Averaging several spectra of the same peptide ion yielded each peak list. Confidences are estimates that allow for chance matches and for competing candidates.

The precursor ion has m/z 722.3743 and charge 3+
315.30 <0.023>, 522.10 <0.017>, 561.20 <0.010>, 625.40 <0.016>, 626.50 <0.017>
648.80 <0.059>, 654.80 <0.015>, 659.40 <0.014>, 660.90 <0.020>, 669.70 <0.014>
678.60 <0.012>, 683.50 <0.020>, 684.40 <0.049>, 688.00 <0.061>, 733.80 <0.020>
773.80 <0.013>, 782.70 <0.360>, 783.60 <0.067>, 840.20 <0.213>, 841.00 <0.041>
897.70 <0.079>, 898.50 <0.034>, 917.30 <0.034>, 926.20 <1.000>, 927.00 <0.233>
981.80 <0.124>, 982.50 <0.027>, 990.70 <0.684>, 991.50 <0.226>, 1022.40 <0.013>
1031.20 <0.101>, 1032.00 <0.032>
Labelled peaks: 782.70 -> y_15^2+ | 840.20 -> y_16^2+ +D | 897.70 -> y_17^2+ +D | 926.20 -> y_18^2+ +G | 990.70 -> y_19^2+ +E | 684.40 -> y_20^3+ +A | 315.30 -> b_3 +NAE | 981.80 -> y_19-18^2+ | 648.80 -> b_13-18^2+
Peptide candidates:
1) NAEGDDPTNLESALIGKPVPK (90%)
Molecular formula: C93H153N25O34

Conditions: Sampled organism(s): Escherichia coli. Peptide fragmentation: CID. The fragment scans are low resolution (about ±0.5 m/z).